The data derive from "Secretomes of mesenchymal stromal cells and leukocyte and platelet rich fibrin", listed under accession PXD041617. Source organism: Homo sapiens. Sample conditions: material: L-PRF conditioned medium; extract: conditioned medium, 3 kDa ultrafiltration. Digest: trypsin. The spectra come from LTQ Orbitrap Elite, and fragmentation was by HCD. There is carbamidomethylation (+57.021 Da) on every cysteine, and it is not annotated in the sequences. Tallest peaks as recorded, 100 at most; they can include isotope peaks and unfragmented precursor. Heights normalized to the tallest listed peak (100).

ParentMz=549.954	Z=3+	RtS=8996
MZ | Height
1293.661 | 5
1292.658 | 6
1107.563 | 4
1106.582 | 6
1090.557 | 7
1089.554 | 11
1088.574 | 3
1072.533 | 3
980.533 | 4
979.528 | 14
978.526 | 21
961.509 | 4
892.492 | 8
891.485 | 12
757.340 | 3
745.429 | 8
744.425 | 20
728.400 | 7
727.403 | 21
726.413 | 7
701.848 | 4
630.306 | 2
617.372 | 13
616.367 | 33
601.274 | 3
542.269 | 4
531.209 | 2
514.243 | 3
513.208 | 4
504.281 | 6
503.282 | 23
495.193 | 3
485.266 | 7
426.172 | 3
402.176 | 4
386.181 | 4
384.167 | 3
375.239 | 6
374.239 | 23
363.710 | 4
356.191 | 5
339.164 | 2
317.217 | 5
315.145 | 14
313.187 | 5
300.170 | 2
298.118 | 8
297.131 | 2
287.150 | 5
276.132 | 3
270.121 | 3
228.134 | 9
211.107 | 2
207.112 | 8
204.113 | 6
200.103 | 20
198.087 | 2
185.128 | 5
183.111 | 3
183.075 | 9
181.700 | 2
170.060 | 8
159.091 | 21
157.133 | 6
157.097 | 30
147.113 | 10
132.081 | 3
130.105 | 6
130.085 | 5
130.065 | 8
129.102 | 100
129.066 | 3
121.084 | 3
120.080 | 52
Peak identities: y1 (147.11); y3 (317.22); y4 (374.24); y5 (503.28); y6 (616.37); y7 (744.43); y8 (891.49); y9 (978.53); y10 (1106.58); y11 (1292.66); b1 (157.10); b2 (228.13); b3 (356.19); b4 (542.27); y1-NH3 (130.09); y5-H2O (485.27); y6-NH3^2+ (300.17); y7-H2O (726.41); y7-NH3 (727.40); y7-H2O^2+ (363.71); y9-NH3 (961.51); y10-H2O (1088.57); y10-NH3 (1089.55); y12-H2O^2+ (701.85); b3-NH3 (339.16); a1 (129.10); int. AQ (200.10); int. FQ (276.13); int. QW-CO (287.15); int. QW (315.15); int. WQS-H2O (384.17); int. AQW (386.18); int. WQS (402.18); int. AQWQ (514.24); imm F (120.08); imm W (159.09); imm F isotope (121.08); a1 isotope (130.11); y4 isotope (375.24); y5 isotope (504.28); y6 isotope (617.37); y7-NH3 isotope (728.40); y7 isotope (745.43); y8 isotope (892.49); y9 isotope (979.53); y9 2nd isotope (980.53); y10-NH3 isotope (1090.56); y11 isotope (1293.66)
Candidate: [+43.0058]-IAQWQSFQLEGGLK, probability 0.80
Observed mass: 1646.840 Da